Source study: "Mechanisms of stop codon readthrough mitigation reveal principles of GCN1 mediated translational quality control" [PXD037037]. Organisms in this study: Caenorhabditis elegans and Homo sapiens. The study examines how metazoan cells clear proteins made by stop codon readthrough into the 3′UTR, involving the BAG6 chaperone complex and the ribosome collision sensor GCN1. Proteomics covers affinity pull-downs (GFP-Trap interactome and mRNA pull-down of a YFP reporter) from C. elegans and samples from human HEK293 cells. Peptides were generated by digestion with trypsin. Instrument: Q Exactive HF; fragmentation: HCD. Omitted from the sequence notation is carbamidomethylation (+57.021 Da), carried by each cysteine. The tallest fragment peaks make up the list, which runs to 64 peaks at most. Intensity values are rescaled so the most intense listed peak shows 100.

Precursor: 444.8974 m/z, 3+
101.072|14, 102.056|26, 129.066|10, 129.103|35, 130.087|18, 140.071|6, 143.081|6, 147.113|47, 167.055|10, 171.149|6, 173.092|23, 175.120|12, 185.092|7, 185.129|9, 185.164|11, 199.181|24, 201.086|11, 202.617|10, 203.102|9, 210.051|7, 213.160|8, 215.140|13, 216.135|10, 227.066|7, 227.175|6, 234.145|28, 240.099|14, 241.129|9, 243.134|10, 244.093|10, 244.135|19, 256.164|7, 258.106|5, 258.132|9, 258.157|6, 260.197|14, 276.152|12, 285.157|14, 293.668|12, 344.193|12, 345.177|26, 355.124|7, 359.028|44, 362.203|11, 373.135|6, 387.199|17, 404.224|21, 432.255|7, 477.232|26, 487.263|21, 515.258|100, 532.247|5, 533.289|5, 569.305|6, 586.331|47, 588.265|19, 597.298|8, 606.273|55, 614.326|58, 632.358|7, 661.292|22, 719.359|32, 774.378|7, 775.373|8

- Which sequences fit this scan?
  1. TREQVLEDQSK [confident]

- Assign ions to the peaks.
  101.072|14 [immonium Q], 102.056|26 [immonium E], 129.066|10 [unassigned], 129.103|35 [y1-H2O], 130.087|18 [y1-NH3], 140.071|6 [unassigned], 143.081|6 [unassigned], 147.113|47 [y1], 167.055|10 [unassigned], 171.149|6 [unassigned], 173.092|23 [y3-NH3^2], 175.120|12 [unassigned], 185.092|7 [unassigned], 185.129|9 [unassigned], 185.164|11 [internal VL-CO], 199.181|24 [unassigned], 201.086|11 [unassigned], 202.617|10 [unassigned], 203.102|9 [unassigned], 210.051|7 [unassigned], 213.160|8 [internal VL], 215.140|13 [internal LE-CO], 216.135|10 [y2-H2O], 227.066|7 [unassigned], 227.175|6 [unassigned], 234.145|28 [y2], 240.099|14 [internal EQ-H2O], 241.129|9 [b2-NH3], 243.134|10 [internal LE], 244.093|10 [internal DQ], 244.135|19 [unassigned], 256.164|7 [unassigned], 258.106|5 [internal EQ], 258.132|9 [b4^2], 258.157|6 [b2], 260.197|14 [unassigned], 276.152|12 [unassigned], 285.157|14 [unassigned], 293.668|12 [unassigned], 344.193|12 [y3-H2O], 345.177|26 [y3-NH3], 355.124|7 [internal EDQ-H2O], 359.028|44 [unassigned], 362.203|11 [y3], 373.135|6 [internal EDQ], 387.199|17 [b3], 404.224|21 [unassigned], 432.255|7 [unassigned], 477.232|26 [y4], 487.263|21 [a4], 515.258|100 [b4], 532.247|5 [unassigned], 533.289|5 [unassigned], 569.305|6 [unassigned], 586.331|47 [a5], 588.265|19 [y5-H2O], 597.298|8 [b5-NH3], 606.273|55 [y5], 614.326|58 [b5], 632.358|7 [unassigned], 661.292|22 [unassigned], 719.359|32 [y6], 774.378|7 [unassigned], 775.373|8 [unassigned]

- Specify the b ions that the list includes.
  b2, b3, b4 and b5.

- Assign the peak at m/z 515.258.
  For m/z 515.258, the assignment is b4: the first 4 residues (TREQ), charge 1+.